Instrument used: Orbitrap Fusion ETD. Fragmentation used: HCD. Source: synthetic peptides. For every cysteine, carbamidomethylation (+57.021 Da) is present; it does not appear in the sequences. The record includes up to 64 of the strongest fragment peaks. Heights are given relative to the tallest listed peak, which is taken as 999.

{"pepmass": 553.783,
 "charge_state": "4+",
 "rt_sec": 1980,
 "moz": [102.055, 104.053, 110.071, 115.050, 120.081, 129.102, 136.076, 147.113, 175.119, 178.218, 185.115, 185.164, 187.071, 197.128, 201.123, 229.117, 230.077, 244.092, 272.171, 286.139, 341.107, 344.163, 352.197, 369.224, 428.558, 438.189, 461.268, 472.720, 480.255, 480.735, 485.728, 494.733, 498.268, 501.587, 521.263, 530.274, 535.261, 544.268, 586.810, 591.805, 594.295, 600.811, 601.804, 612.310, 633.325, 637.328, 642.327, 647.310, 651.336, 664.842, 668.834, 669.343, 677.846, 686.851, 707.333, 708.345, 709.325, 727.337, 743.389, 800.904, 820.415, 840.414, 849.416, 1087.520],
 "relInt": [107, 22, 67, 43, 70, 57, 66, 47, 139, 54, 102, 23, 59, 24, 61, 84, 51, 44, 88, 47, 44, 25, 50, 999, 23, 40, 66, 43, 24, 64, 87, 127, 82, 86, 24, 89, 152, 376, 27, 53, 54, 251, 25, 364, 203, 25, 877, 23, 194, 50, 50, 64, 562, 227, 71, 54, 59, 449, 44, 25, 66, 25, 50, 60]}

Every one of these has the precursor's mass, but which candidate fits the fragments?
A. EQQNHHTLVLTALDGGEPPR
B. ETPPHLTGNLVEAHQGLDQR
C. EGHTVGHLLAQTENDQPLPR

EQQNHHTLVLTALDGGEPPR, option A.

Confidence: almost certain, 99%
Explained peaks:
* 175.119 = y1
* 272.171 = y2
* 369.224 = y3
* 185.115 = y3^2
* 498.268 = y4
* 612.310 = y6
* 727.337 = y7
* 840.414 = y8
* 438.189 = b7^2
* 494.733 = b8^2
* 1087.520 = b9
* 544.268 = b9^2
* 600.811 = b10^2
* 651.336 = b11^2
* 686.851 = b12^2
* 743.389 = b13^2
* 800.904 = b14^2
* 352.197 = y3-NH3
* 480.255 = y4-H2O
* 594.295 = y6-H2O
* 709.325 = y7-H2O
* 485.728 = b8-H2O^2
* 535.261 = b9-H2O^2
* 591.805 = b10-H2O^2
* 642.327 = b11-H2O^2
* 677.846 = b12-H2O^2
* 820.415 = b15-H2O^2
* 849.416 = b16-NH3^2
* 102.055 = a1
* 115.050 = int(GG)
* 187.071 = int(GE)
* 201.123 = int(LD-CO)
* 229.117 = int(LD)
* 230.077 = int(DGG)
* 244.092 = int(GGE)
* 286.139 = int(LDG)
* 110.071 = imm. H